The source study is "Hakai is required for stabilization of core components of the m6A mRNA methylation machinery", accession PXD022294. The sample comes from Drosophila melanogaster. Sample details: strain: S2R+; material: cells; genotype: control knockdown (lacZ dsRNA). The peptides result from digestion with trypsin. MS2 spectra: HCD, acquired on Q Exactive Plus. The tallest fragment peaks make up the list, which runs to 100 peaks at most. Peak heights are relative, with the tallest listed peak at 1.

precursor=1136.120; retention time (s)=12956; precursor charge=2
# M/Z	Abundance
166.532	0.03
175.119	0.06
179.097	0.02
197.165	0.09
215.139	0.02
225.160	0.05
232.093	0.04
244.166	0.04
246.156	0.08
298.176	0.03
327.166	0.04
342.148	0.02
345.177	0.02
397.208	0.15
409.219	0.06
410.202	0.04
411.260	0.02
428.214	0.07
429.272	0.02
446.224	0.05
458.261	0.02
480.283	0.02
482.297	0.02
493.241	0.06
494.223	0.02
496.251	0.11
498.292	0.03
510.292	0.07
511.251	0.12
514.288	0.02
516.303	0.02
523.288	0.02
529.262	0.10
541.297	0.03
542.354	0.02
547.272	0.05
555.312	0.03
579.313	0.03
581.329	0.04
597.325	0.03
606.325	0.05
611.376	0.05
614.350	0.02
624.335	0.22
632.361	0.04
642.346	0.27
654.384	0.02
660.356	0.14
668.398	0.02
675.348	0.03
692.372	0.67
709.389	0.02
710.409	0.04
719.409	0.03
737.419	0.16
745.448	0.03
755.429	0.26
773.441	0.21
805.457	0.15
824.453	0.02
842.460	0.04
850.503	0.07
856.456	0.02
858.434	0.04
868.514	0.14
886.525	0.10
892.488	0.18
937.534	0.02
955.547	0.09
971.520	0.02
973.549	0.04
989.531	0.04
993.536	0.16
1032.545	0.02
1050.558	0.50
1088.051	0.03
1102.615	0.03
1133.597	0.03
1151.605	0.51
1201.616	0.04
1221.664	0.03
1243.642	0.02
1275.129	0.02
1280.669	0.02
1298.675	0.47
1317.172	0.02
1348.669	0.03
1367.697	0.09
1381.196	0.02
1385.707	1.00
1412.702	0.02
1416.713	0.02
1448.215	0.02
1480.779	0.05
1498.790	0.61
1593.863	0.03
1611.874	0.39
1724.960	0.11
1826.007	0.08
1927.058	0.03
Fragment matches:
  175.119 y1
  246.156 y2
  409.219 y3
  496.251 y4
  692.372 y6
  805.457 y7
  892.488 y8
  993.536 y9
  1050.558 y10
  1151.605 y11
  1298.675 y12
  1385.707 y13
  1498.790 y14
  1611.874 y15
  1724.960 y16
  1826.007 y17
  1927.058 y18
  232.093 b3
  345.177 b4
  446.224 b5
  547.272 b6
  660.356 b7
  773.441 b8
  886.525 b9
  973.549 b10
  1221.664 b12
  675.348 y6-17
  1032.545 y10-18
  1133.597 y11-18
  1280.669 y12-18
  1367.697 y13-18
  1480.779 y14-18
  1593.863 y15-18
  327.166 b4-18
  428.214 b5-18
  529.262 b6-18
  642.346 b7-18
  755.429 b8-18
  868.514 b9-18
  955.547 b10-18
  1102.615 b11-18
  632.361 a7
  745.448 a8
  215.139 internal LT
  298.176 internal SLP
  429.272 internal LTTL
Candidate: SGSLTTLLLSFTGTSLPVSYAR (prob. 99%)
PTMs: none
Calculated monoisotopic mass: 2270.2158 Da
Bonds covered: 18 of 21
Organism: Drosophila melanogaster
Observed mass: 2270.225 Da
Residues the ladder does not order: S1-S3, P17-V18